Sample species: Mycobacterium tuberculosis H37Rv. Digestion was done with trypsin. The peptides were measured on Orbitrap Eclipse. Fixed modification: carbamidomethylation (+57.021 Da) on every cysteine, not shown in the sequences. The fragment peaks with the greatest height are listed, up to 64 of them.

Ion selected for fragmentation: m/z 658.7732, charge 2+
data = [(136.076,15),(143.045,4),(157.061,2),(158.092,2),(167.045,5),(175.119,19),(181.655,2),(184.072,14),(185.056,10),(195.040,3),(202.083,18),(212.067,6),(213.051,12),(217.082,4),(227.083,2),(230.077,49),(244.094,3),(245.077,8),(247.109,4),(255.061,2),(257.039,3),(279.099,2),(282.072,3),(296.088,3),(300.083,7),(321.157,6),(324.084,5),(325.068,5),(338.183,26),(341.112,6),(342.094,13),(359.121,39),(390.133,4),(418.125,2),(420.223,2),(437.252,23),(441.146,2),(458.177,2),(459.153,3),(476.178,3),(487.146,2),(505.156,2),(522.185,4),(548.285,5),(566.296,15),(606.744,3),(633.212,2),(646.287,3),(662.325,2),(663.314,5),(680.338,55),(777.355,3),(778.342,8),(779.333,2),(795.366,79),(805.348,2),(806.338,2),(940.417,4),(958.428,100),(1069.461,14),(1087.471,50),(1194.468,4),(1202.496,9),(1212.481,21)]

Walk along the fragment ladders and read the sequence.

The 2+ precursor at m/z 658.7732 corresponds to a neutral mass of 1315.532 Da.

y-ion series, C-terminus onward, starting at 19.018 (water plus a proton):
y1 175.119: +156.101 = R
y2 338.183: +163.064 = Y
y3 437.252: +99.069 = V
y4 566.296: +129.044 = E
y5 680.338: +114.042 = N
y6 795.366: +115.028 = D
y7 958.428: +163.062 = Y
y8 1087.471: +129.043 = E
y9 1202.496: +115.025 = D
MH+ minus the last y ion: 114.04 = N

Stepping through the b ions from the N-terminus, beginning from a proton (1.007):
b2 230.077: +229.070 = maybe D + N; order not shown
b3 359.121: +129.044 = E
b4 522.185: +163.064 = Y

Peptide: NDEYDNEVYR | calculated mass: 1315.532 Da.

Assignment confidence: very strong, 99%
Peak identities: 136.076 imm(Y) | 158.092 y1-NH3 | 175.119 y1 | 202.083 a2 | 212.067 b2-H2O | 213.051 b2-NH3 | 217.082 int(DE-CO) | 230.077 b2 | 244.094 int(NE) | 245.077 int(DE) | 279.099 int(YD) | 321.157 y2-NH3 | 338.183 y2 | 341.112 b3-H2O | 342.094 b3-NH3 | 359.121 b3 | 420.223 y3-NH3 | 437.252 y3 | 505.156 b4-NH3 | 522.185 b4 | 548.285 y4-H2O | 566.296 y4 | 662.325 y5-H2O | 663.314 y5-NH3 | 680.338 y5 | 777.355 y6-H2O | 778.342 y6-NH3 | 795.366 y6 | 940.417 y7-H2O | 958.428 y7 | 1069.461 y8-H2O | 1087.471 y8 | 1202.496 y9